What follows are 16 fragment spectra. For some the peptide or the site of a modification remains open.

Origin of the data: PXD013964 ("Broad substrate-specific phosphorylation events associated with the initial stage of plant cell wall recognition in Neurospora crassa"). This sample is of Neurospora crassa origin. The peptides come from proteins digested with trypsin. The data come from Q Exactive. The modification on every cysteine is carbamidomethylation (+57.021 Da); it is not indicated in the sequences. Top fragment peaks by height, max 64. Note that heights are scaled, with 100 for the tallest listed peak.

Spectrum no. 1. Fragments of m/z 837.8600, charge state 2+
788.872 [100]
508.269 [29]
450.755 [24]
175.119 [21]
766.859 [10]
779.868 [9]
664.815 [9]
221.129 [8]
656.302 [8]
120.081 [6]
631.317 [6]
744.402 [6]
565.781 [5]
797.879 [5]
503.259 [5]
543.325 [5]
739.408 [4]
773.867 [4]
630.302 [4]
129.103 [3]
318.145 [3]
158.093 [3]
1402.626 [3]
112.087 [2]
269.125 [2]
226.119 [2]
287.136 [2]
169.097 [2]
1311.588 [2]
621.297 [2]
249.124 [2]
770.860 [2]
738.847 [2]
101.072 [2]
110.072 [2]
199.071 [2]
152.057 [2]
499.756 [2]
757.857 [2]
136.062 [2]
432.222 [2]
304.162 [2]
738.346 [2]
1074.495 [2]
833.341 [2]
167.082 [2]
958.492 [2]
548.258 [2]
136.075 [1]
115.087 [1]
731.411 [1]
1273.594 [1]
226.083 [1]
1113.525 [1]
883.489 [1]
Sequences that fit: {"TFS(ph)EDDRIQAQER": "99%"}
Precursor mass error: +0.5 ppm
Peak assignments: 101.072 -> Imm-Q, 112.087 -> Imm-R-NH3, 120.081 -> Imm-F, 158.093 -> y1-NH3, 175.119 -> y1, 221.129 -> a2, 249.124 -> b2, 287.136 -> y2-NH3, 304.162 -> y2, 318.145 -> b3-H3PO4, 432.222 -> y3, 450.755 -> y7²⁺, 499.756 -> y8-NH3²⁺, 503.259 -> y4, 508.269 -> y8²⁺, 565.781 -> y9²⁺, 621.297 -> y10-H2O²⁺, 630.302 -> y10²⁺, 631.317 -> y5, 664.815 -> y11-H3PO4²⁺, 738.346 -> y12-H3PO4²⁺, 738.847 -> y12-H3PO4²⁺ 13C, 744.402 -> y6, 788.872 -> precursor-H3PO4²⁺, 833.341 -> b7-H3PO4, 1074.495 -> b9-H3PO4, 1113.525 -> y9-NH3, 1273.594 -> b11-H3PO4, 1402.626 -> b12-H3PO4

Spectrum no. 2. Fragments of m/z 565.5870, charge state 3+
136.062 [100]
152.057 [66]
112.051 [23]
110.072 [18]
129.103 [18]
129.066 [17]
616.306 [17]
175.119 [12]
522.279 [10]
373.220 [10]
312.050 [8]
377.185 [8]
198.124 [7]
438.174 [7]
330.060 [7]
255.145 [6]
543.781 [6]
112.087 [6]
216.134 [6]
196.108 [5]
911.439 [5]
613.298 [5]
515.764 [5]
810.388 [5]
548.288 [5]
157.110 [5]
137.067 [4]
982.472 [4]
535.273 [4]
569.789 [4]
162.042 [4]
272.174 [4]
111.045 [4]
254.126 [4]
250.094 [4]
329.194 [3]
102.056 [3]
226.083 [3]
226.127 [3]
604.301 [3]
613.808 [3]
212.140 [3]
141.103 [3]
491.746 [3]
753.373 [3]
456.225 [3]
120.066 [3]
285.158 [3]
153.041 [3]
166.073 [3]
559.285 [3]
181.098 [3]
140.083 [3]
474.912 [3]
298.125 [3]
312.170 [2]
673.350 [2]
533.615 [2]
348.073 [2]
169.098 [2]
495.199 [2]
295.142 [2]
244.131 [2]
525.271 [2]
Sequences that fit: {"S(ph)SSKSGVATGHGADTPR": "35%", "SSS(ph)KSGVATGHGADTPR": "25%", "SS(ph)SKSGVATGHGADTPR": "25%", "SSSKS(ph)GVATGHGADTPR": "15%"}
Too few site-determining ions to place the modification firmly.
Peak assignments under the best match: 110.072 -> Imm-H, 112.087 -> Imm-R-NH3, 157.110 -> y1-H2O, 175.119 -> y1, 244.131 -> SGV internal, 255.145 -> y2-NH3, 272.174 -> y2, 373.220 -> y3, 377.185 -> y7²⁺, 456.225 -> y9²⁺, 491.746 -> y10²⁺, 559.285 -> y5, 569.789 -> y12²⁺, 604.301 -> y13-H2O²⁺, 613.298 -> y13²⁺, 616.306 -> y6, 753.373 -> y7, 810.388 -> y8, 911.439 -> y9, 982.472 -> y10

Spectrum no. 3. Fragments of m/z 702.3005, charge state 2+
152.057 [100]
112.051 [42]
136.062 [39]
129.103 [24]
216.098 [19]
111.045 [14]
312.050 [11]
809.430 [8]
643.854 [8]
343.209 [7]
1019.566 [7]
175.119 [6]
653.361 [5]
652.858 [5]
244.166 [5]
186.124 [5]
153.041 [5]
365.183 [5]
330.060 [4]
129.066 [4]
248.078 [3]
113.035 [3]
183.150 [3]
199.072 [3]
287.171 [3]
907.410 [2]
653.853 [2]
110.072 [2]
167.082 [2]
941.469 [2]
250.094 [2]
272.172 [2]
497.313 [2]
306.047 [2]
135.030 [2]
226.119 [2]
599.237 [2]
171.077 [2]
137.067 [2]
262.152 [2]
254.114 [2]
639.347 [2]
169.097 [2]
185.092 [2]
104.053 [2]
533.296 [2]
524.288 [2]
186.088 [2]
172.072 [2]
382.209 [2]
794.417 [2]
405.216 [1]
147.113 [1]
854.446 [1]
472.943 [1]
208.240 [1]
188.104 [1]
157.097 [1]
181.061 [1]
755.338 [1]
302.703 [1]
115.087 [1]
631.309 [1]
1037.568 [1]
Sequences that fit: {"TNMSTNGVTSS(ph)PK": "65%", "TNMSTNGVTS(ph)SPK": "15%", "TNMSTNGVT(ph)SSPK": "10%"}
Too few site-determining ions to place the modification firmly.
Peak assignments under the best match: 104.053 -> Imm-M, 129.103 -> y1-H2O, 147.113 -> y1, 188.104 -> a2, 199.072 -> b2-NH3, 216.098 -> b2, 244.166 -> y2, 755.338 -> y7

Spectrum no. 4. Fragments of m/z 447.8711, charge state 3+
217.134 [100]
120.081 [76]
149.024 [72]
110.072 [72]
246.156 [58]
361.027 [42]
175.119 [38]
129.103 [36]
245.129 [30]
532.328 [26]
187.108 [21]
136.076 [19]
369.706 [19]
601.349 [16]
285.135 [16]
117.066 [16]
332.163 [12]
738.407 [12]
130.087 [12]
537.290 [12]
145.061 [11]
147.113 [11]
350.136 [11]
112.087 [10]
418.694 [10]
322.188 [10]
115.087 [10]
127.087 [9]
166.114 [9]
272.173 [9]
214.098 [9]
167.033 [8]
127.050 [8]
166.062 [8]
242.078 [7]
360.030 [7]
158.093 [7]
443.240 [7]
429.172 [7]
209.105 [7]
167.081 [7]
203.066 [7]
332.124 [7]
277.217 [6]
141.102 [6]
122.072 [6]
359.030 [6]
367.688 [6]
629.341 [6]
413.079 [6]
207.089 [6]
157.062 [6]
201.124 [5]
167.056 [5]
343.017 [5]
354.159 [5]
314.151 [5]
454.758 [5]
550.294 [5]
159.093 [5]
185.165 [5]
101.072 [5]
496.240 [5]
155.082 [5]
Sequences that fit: {"GSDVFHS(ph)PIFR": "99%"}
Precursor mass error: +0.0 ppm
Peak assignments: 110.072 -> Imm-H, 112.087 -> Imm-R-NH3, 117.066 -> a2, 120.081 -> Imm-F, 127.050 -> b2-H2O, 145.061 -> b2, 158.093 -> y1-NH3, 175.119 -> y1, 242.078 -> b3-H2O, 322.188 -> y2, 369.706 -> y6-H3PO4²⁺, 418.694 -> y6²⁺, 443.240 -> y7-H3PO4²⁺, 532.328 -> y4, 550.294 -> y9-H3PO4²⁺, 601.349 -> y5-H3PO4, 738.407 -> y6-H3PO4

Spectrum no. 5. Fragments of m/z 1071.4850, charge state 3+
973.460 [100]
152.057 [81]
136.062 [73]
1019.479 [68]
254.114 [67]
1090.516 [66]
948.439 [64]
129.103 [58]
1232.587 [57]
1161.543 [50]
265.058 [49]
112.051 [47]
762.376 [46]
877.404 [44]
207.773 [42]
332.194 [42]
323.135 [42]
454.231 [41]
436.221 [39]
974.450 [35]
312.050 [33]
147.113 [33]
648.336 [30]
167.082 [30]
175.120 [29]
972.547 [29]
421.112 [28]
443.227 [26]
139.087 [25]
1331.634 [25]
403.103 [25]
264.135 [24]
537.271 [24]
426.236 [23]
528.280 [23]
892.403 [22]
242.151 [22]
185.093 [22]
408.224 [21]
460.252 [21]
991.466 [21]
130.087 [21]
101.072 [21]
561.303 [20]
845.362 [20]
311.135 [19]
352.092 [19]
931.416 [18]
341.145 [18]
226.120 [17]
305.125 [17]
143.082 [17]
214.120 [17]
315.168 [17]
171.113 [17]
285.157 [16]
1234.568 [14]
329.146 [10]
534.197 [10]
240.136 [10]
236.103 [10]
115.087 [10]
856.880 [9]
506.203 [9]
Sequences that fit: {"SPS(ph)SITTNDQDQKEQAAVAAAAADNSTQNAK": "45%", "S(ph)PSSITTNDQDQKEQAAVAAAAADNSTQNAK": "35%", "SPSS(ph)ITTNDQDQKEQAAVAAAAADNSTQNAK": "15%"}
Too few site-determining ions to place the modification firmly.
Peak assignments under the best match: 101.072 -> Imm-Q, 115.087 -> AA-CO internal, 129.103 -> y1-H2O, 130.087 -> y1-NH3, 143.082 -> AA internal, 147.113 -> y1, 167.082 -> b2-H2O, 171.113 -> AV internal, 185.093 -> b2, 214.120 -> AAA internal, 242.151 -> AAV internal, 254.114 -> b3-H3PO4, 265.058 -> PS(ph) internal, 285.157 -> AAAA internal, 311.135 -> EQA-H2O internal, 315.168 -> y3-NH3, 329.146 -> EQA internal, 332.194 -> y3, 341.145 -> b4-H3PO4, 352.092 -> b3, 421.112 -> b4-H2O, 443.227 -> y4-NH3, 454.231 -> b5-H3PO4, 460.252 -> y4, 534.197 -> b5-H2O, 561.303 -> y5, 648.336 -> y6, 762.376 -> y7, 877.404 -> y8, 892.403 -> b17-H3PO4²⁺, 931.416 -> y9-NH3, 948.439 -> y9, 1019.479 -> y10, 1090.516 -> y11, 1161.543 -> y12, 1232.587 -> y13

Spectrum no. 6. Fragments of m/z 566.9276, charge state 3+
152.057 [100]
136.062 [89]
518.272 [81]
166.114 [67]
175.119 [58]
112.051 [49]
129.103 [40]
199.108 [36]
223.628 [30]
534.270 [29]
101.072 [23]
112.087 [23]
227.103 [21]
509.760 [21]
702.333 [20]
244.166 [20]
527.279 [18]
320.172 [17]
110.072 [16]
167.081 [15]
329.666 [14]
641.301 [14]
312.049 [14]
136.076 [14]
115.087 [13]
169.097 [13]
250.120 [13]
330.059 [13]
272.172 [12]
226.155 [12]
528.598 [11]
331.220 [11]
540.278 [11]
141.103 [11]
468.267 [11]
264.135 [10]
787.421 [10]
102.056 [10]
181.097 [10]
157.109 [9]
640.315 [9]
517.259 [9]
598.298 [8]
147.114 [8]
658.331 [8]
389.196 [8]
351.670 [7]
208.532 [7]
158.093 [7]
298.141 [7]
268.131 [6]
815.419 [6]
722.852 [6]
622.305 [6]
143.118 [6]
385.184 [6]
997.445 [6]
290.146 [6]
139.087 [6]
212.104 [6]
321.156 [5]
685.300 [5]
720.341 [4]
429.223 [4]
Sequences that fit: {"RYS(ph)QQGIQPDDRR": "99%"}
Precursor mass error: -1.5 ppm
Peak assignments: 101.072 -> Imm-Q, 112.087 -> Imm-R-NH3, 136.076 -> Imm-Y, 157.109 -> y1-H2O, 158.093 -> y1-NH3, 166.114 -> y2²⁺, 175.119 -> y1, 223.628 -> y3²⁺, 320.172 -> b2, 321.156 -> y5-NH3²⁺, 329.666 -> y5²⁺, 331.220 -> y2, 351.670 -> b6-H3PO4²⁺, 385.184 -> y6-NH3²⁺, 389.196 -> b3-H3PO4, 429.223 -> y3-NH3, 534.270 -> precursor-H3PO4³⁺, 598.298 -> y10-NH3²⁺, 640.315 -> y5-H2O, 641.301 -> y5-NH3, 658.331 -> y5, 702.333 -> b6-H3PO4, 722.852 -> y12-H3PO4²⁺, 815.419 -> b7-H3PO4

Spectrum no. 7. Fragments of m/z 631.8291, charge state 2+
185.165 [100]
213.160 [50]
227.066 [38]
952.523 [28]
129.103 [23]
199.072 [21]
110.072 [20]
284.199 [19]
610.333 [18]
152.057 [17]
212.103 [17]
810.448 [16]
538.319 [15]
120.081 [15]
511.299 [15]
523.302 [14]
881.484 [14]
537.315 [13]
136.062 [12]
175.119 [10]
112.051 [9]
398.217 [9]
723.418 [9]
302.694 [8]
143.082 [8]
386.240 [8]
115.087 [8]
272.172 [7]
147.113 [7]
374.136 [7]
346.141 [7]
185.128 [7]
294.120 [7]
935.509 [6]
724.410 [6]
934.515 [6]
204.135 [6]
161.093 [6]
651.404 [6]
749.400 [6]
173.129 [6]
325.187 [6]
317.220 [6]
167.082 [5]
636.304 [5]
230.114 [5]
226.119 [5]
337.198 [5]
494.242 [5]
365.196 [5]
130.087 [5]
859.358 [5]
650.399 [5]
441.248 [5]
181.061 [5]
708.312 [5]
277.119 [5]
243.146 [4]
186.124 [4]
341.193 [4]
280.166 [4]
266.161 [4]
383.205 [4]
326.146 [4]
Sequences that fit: {"VIAASISHS(ph)LGK": "95%", "VIAASIS(ph)HSLGK": "5%"}
Too few site-determining ions to place the modification firmly.
Precursor mass error: +0.4 ppm
Peak assignments under the best match: 110.072 -> Imm-H, 115.087 -> AA-CO internal, 129.103 -> y1-H2O, 130.087 -> y1-NH3, 143.082 -> AA internal, 147.113 -> y1, 185.128 -> IA internal, 185.165 -> a2, 186.124 -> y2-H2O, 204.135 -> y2, 212.103 -> AAS-H2O internal, 213.160 -> b2, 230.114 -> AAS internal, 284.199 -> b3, 317.220 -> y3, 346.141 -> y6-NH3²⁺, 386.240 -> y4-H3PO4, 441.248 -> y9-H3PO4²⁺, 523.302 -> y5-H3PO4, 610.333 -> y6-H3PO4, 708.312 -> y6, 723.418 -> y7-H3PO4, 810.448 -> y8-H3PO4, 881.484 -> y9-H3PO4, 952.523 -> y10-H3PO4

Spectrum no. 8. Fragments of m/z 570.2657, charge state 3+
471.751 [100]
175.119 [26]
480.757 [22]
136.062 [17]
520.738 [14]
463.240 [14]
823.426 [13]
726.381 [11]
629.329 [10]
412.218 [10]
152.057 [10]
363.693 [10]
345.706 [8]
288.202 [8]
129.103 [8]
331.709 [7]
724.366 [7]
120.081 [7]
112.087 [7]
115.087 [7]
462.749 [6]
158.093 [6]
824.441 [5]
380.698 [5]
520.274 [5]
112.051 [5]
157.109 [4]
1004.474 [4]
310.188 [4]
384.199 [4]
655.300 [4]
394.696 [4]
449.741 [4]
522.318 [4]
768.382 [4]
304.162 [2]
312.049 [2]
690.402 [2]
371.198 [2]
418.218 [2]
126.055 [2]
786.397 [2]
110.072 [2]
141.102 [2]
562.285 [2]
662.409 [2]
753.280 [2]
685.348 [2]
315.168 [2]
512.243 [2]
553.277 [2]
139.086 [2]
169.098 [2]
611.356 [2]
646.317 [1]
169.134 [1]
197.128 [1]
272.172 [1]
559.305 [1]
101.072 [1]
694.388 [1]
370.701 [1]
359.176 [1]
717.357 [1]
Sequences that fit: {"RKS(ph)VS(ph)PAPPPVEER": "90%"}
Precursor mass error: +0.4 ppm
Peak assignments: 112.087 -> Imm-R-NH3, 157.109 -> y1-H2O, 158.093 -> y1-NH3, 175.119 -> y1, 304.162 -> y2, 315.168 -> y5²⁺, 359.176 -> b6-H3PO4²⁺, 363.693 -> y6²⁺, 394.696 -> b7-H3PO4²⁺, 412.218 -> y7²⁺, 520.274 -> PPPVE internal, 629.329 -> y5, 717.357 -> b6-H3PO4, 726.381 -> y6, 823.426 -> y7

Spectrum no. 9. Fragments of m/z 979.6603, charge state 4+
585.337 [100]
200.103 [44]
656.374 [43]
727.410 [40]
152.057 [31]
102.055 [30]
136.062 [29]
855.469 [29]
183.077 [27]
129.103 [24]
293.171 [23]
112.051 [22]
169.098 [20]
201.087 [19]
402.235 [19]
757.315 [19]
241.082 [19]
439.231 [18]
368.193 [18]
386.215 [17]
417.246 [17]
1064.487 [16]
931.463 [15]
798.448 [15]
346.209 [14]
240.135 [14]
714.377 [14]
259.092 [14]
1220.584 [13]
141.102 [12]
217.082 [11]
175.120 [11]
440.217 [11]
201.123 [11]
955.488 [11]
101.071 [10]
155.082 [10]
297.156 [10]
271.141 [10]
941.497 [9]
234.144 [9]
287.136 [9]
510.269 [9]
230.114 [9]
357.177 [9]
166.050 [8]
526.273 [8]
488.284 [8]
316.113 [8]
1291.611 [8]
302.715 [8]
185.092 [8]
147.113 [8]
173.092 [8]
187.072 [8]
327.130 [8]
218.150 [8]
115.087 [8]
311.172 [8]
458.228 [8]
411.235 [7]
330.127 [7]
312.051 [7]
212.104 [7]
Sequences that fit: unknown

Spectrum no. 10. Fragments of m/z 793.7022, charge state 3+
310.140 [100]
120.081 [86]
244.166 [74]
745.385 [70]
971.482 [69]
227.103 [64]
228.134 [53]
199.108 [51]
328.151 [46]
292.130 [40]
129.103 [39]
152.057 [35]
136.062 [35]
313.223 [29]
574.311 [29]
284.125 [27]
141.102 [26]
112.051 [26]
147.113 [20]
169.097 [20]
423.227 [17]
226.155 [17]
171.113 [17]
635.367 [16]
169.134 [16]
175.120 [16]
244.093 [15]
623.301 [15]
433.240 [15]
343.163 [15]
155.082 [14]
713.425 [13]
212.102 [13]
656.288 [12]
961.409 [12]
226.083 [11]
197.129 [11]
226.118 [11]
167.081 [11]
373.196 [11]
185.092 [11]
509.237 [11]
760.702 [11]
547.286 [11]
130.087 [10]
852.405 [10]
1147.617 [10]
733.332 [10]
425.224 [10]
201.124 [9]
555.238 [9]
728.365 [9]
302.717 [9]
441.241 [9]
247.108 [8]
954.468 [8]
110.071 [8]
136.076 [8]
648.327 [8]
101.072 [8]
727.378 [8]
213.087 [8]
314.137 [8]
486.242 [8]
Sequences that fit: {"SSSVTET(ph)PVPETIPEPTNGTGAK": "35%", "S(ph)SSVTETPVPETIPEPTNGTGAK": "15%", "SSS(ph)VTETPVPETIPEPTNGTGAK": "15%", "SSSVTETPVPET(ph)IPEPTNGTGAK": "10%"}
Too few site-determining ions to place the modification firmly.
Peak assignments under the best match: 129.103 -> y1-H2O, 130.087 -> y1-NH3, 147.113 -> y1, 201.124 -> y2-NH3, 244.093 -> b3-H2O, 310.140 -> PET-H2O internal, 328.151 -> PET internal, 343.163 -> b4-H2O, 373.196 -> y8²⁺, 423.227 -> PVPE internal, 433.240 -> y5, 486.242 -> y10²⁺, 547.286 -> y6, 648.327 -> y7, 727.378 -> y8-H2O, 728.365 -> y8-NH3, 745.385 -> y8, 971.482 -> y10

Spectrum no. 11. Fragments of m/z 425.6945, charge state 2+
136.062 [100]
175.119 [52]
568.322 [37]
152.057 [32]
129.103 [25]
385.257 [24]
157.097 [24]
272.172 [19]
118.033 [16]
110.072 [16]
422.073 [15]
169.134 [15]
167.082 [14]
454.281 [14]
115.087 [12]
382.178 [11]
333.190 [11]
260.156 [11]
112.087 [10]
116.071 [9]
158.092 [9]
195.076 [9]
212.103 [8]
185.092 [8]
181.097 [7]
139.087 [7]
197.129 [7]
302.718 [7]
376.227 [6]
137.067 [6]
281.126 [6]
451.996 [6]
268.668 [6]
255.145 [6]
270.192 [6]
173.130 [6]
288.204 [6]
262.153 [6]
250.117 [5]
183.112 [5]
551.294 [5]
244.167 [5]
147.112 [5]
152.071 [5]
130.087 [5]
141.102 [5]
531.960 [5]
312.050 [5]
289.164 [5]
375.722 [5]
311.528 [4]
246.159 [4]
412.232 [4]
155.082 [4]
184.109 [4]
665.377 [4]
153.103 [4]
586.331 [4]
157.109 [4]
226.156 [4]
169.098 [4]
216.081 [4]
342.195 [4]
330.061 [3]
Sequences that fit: {"SPNS(ph)PLR": "99%"}
Precursor mass error: -0.2 ppm
Peak assignments: 112.087 -> Imm-R-NH3, 157.097 -> a2, 157.109 -> y1-H2O, 158.092 -> y1-NH3, 167.082 -> b2-H2O, 175.119 -> y1, 185.092 -> b2, 270.192 -> y2-H2O, 281.126 -> b3-H2O, 288.204 -> y2, 333.190 -> y6-H3PO4²⁺, 382.178 -> y6²⁺, 385.257 -> y3, 454.281 -> y4-H3PO4, 568.322 -> y5-H3PO4, 665.377 -> y6-H3PO4

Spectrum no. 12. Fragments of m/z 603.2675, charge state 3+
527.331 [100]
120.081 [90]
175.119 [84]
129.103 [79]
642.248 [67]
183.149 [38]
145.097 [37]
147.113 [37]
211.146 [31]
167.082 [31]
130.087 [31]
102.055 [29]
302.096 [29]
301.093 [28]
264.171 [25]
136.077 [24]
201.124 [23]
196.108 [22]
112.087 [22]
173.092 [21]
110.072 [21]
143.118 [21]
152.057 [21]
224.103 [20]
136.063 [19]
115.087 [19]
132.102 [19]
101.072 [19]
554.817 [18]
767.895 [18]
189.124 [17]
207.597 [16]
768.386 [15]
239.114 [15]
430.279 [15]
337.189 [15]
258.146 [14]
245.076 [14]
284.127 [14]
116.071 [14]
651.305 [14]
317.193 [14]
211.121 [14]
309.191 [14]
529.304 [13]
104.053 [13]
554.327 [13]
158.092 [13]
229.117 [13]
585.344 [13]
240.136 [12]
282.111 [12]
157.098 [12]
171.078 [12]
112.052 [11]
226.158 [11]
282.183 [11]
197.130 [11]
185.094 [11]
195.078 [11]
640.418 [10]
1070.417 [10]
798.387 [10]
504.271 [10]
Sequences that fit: {"RADDS(ph)DPSDELPLAAR": "80%", "RADDSDPS(ph)DELPLAAR": "5%"}
Too few site-determining ions to place the modification firmly.
Peak assignments under the best match: 102.055 -> Imm-E, 112.087 -> Imm-R-NH3, 158.092 -> y1-NH3, 175.119 -> y1, 211.121 -> b2-NH3, 264.171 -> y5²⁺, 282.183 -> PLA internal, 317.193 -> y3, 430.279 -> y4, 527.331 -> y5, 640.418 -> y6, 642.248 -> b6-H3PO4, 1070.417 -> b10-H3PO4

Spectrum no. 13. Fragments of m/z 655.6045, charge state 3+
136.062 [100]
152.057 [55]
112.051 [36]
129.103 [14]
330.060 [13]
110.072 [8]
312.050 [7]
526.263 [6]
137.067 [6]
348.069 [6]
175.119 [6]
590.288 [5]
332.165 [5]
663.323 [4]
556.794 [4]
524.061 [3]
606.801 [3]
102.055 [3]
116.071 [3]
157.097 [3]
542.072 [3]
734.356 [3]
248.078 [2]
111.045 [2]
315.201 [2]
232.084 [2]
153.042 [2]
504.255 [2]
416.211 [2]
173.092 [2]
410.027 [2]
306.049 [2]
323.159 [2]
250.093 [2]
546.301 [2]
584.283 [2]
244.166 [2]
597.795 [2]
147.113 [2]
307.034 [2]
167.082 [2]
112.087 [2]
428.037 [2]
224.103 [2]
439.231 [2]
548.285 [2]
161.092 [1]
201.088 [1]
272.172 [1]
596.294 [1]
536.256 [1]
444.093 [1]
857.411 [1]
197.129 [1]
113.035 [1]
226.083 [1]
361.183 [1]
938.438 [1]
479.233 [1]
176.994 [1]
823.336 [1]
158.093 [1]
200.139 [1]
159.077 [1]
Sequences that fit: {"TS(ph)IRSNGGGGS(ph)PAHSTYR": "45%", "TSIRS(ph)NGGGGS(ph)PAHSTYR": "30%", "T(ph)SIRSNGGGGS(ph)PAHSTYR": "15%"}
Too few site-determining ions to place the modification firmly.
Peak assignments under the best match: 110.072 -> Imm-H, 112.087 -> Imm-R-NH3, 158.093 -> y1-NH3, 175.119 -> y1, 323.159 -> y5-H2O²⁺, 332.165 -> y5²⁺, 416.211 -> y7²⁺, 439.231 -> y3, 479.233 -> y9-H3PO4²⁺, 526.263 -> y4, 536.256 -> y11-H3PO4²⁺, 663.323 -> y5, 734.356 -> y6

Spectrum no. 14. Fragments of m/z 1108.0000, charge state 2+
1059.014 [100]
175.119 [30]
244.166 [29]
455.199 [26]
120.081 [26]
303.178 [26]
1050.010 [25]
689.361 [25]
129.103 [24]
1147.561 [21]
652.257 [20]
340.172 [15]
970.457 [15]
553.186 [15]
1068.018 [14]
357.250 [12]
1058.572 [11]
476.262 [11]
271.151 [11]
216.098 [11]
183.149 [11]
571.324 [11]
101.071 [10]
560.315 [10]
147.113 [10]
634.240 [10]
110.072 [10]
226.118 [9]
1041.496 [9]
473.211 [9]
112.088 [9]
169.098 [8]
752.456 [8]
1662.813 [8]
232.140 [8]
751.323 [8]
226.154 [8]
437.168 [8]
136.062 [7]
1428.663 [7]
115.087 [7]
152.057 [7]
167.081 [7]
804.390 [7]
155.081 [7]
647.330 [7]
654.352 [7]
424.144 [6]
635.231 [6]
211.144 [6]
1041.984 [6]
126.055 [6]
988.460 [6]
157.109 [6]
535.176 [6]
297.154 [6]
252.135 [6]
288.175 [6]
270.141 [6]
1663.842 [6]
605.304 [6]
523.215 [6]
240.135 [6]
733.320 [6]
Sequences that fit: {"RNS(ph)DTSVLDLTEDEKEQR": "95%"}
Precursor mass error: +2.4 ppm
Peak assignments: 101.071 -> Imm-Q, 112.088 -> Imm-R-NH3, 157.109 -> y1-H2O, 175.119 -> y1, 271.151 -> b2, 303.178 -> y2, 340.172 -> b3-H3PO4, 455.199 -> b4-H3PO4, 535.176 -> b4-H2O, 553.186 -> b4, 560.315 -> y4, 689.361 -> y5, 804.390 -> y6, 970.457 -> b9-H3PO4, 1059.014 -> precursor-H3PO4²⁺, 1147.561 -> y9, 1428.663 -> b13-H3PO4, 1662.813 -> y14

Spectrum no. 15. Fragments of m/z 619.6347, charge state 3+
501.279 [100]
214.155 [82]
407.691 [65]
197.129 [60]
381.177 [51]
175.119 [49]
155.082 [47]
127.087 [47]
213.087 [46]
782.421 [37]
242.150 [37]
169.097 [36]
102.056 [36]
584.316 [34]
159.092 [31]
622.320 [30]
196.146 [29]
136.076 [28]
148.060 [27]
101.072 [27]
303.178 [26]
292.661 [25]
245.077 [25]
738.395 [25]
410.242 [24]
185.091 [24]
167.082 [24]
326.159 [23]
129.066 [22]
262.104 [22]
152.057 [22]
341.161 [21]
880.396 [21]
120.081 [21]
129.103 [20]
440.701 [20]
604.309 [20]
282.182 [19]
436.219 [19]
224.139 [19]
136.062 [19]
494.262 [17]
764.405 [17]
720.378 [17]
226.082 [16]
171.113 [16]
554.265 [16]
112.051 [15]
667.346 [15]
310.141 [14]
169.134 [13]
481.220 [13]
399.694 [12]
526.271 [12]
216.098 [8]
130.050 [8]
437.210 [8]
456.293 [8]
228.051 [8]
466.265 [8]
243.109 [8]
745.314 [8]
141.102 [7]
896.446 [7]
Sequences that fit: {"QLPDPALQNPTT(ph)PTQR": "99%"}
Precursor mass error: -0.4 ppm
Peak assignments: 101.072 -> a1, 175.119 -> y1, 214.155 -> a2, 224.139 -> b2-H2O, 242.150 -> b2, 282.182 -> PAL internal, 292.661 -> y5-H3PO4²⁺, 303.178 -> y2, 310.141 -> PDP internal, 381.177 -> PDPA internal, 410.242 -> PALQ internal, 436.219 -> b4-H2O, 440.701 -> y7²⁺, 494.262 -> PDPAL internal, 501.279 -> y4, 584.316 -> y5-H3PO4, 604.309 -> b6-H2O, 622.320 -> b6, 782.421 -> y7-H3PO4, 880.396 -> y7

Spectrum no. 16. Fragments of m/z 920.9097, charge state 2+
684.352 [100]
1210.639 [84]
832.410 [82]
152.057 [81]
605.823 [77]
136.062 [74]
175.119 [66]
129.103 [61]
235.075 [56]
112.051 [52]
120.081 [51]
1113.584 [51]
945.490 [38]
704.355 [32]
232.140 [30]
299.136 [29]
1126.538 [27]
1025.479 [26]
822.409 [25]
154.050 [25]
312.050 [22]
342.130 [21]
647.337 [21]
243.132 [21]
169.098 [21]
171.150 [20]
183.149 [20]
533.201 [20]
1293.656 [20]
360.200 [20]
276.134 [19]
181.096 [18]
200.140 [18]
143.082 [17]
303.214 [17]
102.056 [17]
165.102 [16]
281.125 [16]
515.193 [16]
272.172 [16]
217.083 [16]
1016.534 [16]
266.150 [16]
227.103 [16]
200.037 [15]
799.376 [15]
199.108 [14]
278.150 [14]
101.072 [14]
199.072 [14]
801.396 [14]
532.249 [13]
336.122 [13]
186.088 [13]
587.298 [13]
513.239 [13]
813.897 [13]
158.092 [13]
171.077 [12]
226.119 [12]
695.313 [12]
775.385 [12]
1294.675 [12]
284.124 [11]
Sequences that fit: {"SM(ox)TNT(ph)PPALGAGGMVNAR": "90%", "SM(ox)T(ph)NTPPALGAGGMVNAR": "5%"}
Too few site-determining ions to place the modification firmly.
Precursor mass error: +2.2 ppm
Peak assignments under the best match: 158.092 -> y1-NH3, 171.077 -> b2-CH4SO, 175.119 -> y1, 186.088 -> GAG internal, 235.075 -> b2, 266.150 -> PPA internal, 336.122 -> b3, 360.200 -> y3, 533.201 -> b5-H3PO4, 605.823 -> y13²⁺, 647.337 -> y6, 704.355 -> y7, 775.385 -> y8, 832.410 -> y9, 945.490 -> y10, 1016.534 -> y11, 1113.584 -> y12, 1210.639 -> y13